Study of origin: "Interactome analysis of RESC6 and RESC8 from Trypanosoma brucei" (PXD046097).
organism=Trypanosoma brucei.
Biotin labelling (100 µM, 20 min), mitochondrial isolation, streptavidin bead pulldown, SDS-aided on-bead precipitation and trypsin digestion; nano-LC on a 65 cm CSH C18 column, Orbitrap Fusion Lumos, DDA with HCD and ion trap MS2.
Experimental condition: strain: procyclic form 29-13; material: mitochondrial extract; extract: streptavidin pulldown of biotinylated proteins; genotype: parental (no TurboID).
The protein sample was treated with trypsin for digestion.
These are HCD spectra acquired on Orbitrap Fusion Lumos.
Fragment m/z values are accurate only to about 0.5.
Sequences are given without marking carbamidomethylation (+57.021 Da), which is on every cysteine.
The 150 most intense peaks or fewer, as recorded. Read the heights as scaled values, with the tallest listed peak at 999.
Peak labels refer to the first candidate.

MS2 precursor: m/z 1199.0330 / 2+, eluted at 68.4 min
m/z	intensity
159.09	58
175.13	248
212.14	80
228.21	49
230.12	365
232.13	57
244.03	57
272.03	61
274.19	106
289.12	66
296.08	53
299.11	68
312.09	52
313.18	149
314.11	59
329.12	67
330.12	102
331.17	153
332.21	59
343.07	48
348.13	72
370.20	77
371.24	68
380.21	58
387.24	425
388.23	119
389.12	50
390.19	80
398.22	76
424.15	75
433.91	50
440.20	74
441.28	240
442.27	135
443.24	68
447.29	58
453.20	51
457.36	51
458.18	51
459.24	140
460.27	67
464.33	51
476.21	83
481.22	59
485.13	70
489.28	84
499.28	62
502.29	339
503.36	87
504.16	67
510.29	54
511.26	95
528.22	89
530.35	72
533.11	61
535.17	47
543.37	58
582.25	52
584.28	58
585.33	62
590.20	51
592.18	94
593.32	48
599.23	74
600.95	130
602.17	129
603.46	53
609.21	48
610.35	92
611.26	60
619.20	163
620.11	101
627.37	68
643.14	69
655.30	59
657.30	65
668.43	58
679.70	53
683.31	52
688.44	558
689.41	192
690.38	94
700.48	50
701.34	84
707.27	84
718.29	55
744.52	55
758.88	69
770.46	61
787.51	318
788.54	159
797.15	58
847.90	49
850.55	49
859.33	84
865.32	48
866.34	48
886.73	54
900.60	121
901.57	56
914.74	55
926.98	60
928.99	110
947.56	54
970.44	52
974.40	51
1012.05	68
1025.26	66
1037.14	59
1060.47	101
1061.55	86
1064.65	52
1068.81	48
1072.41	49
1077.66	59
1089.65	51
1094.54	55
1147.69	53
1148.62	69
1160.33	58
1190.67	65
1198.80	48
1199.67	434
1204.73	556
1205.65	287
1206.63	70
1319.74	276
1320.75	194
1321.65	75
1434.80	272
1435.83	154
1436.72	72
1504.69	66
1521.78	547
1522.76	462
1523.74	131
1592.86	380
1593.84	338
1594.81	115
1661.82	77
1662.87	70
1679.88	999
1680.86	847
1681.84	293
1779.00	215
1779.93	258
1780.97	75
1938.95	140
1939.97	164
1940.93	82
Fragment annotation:
* 1679.88 = y(15)
* 1680.86 = y(15) M+1
* 688.44 = y(5)
* 1204.73 = y(10)
* 1521.78 = y(13)
* 1522.76 = y(13) M+1
* 387.24 = y(3)
* 1592.86 = y(14)
* 230.12 = b(2)
* 502.29 = y(4)
* 1593.84 = y(14) M+1
* 787.51 = y(6)
* 1205.65 = y(10) M+1
* 1319.74 = y(11)
* 1434.80 = y(12)
* 1779.93 = y(16) M+1
* 175.13 = y(1)
* 441.28 = b(4)-18
* 1779.00 = y(16)
* 1320.75 = y(11) M+1
* 689.41 = y(5) M+1
* 1939.97 = y(17) M+1
* 619.20 = b(5)
* 788.54 = y(6) M+1
* 1435.83 = y(12) M+1
* 331.17 = b(3)
* 313.18 = b(3)-18
* 459.24 = b(4)
* 1938.95 = y(17)
* 900.60 = y(7)
* 388.23 = y(3) M+1
* 274.19 = y(2)
* 1060.47 = b(10)-18 or y(8)
* 503.36 = y(4) M+1
* 701.34 = b(6)-17
* 859.33 = b(8)-17
* 212.14 = b(2)-18
* 1661.82 = y(15)-18
* 1504.69 = y(13)-17
* 770.46 = y(6)-17
* 159.09 = imm(W)
* 901.57 = y(7) M+1
* 718.29 = b(6)
* 1147.69 = y(9)
* 700.48 = b(6)-18
Rank 1: DNTQCVSASDDGSCIVWDLVR [confident]
Molecular formula: C97H153N29O38S2
Calculated monoisotopic mass: 2396.0373 Da
Precursor mass error: +5.9 ppm
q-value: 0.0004
Observed mass: 2396.051 Da